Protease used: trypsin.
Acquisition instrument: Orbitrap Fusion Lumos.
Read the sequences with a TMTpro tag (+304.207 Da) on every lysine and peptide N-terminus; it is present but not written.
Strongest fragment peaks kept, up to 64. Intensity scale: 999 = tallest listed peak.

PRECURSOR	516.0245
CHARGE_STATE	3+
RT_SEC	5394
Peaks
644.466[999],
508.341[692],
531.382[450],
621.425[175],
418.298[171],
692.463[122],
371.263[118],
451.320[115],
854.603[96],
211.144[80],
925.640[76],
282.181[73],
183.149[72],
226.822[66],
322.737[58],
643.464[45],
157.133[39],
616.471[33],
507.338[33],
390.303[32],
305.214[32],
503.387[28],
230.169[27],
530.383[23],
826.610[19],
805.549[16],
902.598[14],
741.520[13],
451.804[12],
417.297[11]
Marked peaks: {"int. LP-CO": 183.149, "int. LP": 211.144, "int. PLA": 282.181, "tag ion": 305.214, "a1": 390.303, "b1": 418.298, "y1": 451.320, "y6^2": 451.804, "a2": 503.387, "y2": 508.341, "b2": 531.382, "a3": 616.471, "y3": 621.425, "b3": 644.466, "y4": 692.463, "b4": 741.520, "y5": 805.549, "a5": 826.610, "b5": 854.603, "y6": 902.598, "b6": 925.640}
Suggested sequence: LILPLAIGK [0.99]
PTMs: only the fixed ones
Calculated mass: 1545.0515 Da
Precursor mass error: +0.1 ppm
Stretches of unproven order: none